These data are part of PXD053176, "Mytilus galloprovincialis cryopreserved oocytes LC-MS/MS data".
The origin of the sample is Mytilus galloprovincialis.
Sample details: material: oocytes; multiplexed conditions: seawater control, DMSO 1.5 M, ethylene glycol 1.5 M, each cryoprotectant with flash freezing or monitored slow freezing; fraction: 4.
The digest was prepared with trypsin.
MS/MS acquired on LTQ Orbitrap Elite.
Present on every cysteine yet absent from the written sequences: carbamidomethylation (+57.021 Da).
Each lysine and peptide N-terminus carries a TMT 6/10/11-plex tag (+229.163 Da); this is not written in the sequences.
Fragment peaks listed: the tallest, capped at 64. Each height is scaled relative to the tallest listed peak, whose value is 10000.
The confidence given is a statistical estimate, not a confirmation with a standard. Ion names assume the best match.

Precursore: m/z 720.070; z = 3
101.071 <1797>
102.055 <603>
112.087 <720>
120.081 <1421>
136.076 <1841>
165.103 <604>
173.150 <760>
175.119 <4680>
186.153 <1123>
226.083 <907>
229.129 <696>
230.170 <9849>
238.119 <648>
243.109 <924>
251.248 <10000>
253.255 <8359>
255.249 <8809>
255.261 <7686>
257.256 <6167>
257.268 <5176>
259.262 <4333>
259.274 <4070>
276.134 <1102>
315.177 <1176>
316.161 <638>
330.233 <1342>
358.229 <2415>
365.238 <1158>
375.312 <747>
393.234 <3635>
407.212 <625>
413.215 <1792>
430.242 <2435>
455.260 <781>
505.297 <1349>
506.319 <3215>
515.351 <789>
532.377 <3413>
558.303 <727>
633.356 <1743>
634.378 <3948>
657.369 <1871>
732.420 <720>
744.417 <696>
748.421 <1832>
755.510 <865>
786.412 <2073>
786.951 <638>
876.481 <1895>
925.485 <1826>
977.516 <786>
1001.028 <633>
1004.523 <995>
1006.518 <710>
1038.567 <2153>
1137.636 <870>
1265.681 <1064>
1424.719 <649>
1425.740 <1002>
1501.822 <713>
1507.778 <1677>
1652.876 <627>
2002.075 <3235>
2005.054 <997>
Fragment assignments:
175.119 y1 +R
430.242 y4 +PSA
558.303 y5 +Q
657.369 y6 +V
786.412 y7 +E
1652.876 y14
393.234 b1 +Y
506.319 b2 +I
634.378 b3 +Q
748.421 b4 +N
876.481 b5 +Q
1501.822 b10
229.129 y2-NH3
315.177 y3-H2O
316.161 y3-NH3
413.215 y4-NH3
925.485 y8-NH3
1038.567 y9-NH3
1137.636 y10-NH3
633.356 y11-NH3++
365.238 a1
101.071 immonium Q
102.055 immonium E
112.087 immonium R-NH3
136.076 immonium Y
230.170 cleaved tag
Proposed peptide: YIQNQQVIREVQPSAR (0.99)
Modified residues: only the fixed ones
Molecular formula: C91[13C]4H157N28[15N]O28
Calculated monoisotopic mass: 2157.1857 Da
Matched intensity: 38%
Protein match: Uncharacterized protein (MGAL_10B016697, A0A8B6FPE6)
Residues: 153-168
Protein's organism: Mytilus galloprovincialis
Precursor neutral mass: 2157.188 Da
Residues whose order the peaks leave open: Q6-R9, P13-A15